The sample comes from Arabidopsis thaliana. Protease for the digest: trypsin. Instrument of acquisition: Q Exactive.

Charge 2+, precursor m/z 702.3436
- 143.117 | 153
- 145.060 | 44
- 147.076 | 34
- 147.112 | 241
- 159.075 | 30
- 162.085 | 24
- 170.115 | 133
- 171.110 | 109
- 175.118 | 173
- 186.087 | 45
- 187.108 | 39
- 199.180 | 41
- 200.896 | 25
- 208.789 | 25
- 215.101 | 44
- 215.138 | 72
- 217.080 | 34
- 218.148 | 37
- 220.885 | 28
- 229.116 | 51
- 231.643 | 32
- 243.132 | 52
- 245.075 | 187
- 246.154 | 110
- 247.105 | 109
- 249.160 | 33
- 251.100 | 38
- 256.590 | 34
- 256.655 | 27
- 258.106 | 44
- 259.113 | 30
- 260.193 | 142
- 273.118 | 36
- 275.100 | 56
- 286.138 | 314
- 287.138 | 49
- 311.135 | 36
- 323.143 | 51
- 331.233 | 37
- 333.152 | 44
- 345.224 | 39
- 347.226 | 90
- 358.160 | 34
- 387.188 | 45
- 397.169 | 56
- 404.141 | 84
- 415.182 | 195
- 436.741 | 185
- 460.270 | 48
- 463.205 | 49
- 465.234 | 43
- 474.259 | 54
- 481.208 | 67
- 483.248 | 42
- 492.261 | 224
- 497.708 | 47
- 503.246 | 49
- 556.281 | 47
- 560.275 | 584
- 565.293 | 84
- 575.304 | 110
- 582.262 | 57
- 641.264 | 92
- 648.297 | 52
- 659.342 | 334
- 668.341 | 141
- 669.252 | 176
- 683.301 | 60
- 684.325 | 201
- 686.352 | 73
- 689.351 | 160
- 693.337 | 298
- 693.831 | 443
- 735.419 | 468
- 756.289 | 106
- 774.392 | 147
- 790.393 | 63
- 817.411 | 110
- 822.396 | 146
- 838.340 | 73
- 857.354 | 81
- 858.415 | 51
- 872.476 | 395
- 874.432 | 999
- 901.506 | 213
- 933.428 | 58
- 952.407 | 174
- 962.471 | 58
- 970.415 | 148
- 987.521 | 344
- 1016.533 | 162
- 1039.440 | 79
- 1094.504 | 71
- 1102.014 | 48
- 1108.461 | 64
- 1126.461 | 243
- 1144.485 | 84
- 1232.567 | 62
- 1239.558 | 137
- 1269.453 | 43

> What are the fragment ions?
147.112 is y1, 260.193 is y2, 347.226 is y3, 735.419 is y7, 872.476 is y8, 436.741 is y8 2+, 565.293 is y10 2+, 275.100 is b2, 404.141 is b3, 669.252 is b5, 756.289 is b6, 970.415 is b8, 1144.485 is b10, 492.261 is y9-NH3 2+, 556.281 is y10-H2O 2+, 952.407 is b8-H2O, 1039.440 is b9-H2O, 1126.461 is b10-H2O, 1239.558 is b11-H2O, 247.105 is a2, 641.264 is a5, 693.337 is p-H2O 2+, 693.831 is p-NH3 2+

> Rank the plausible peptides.
(-17.03)-QYEQHSTLSSLK
Assignment confidence: high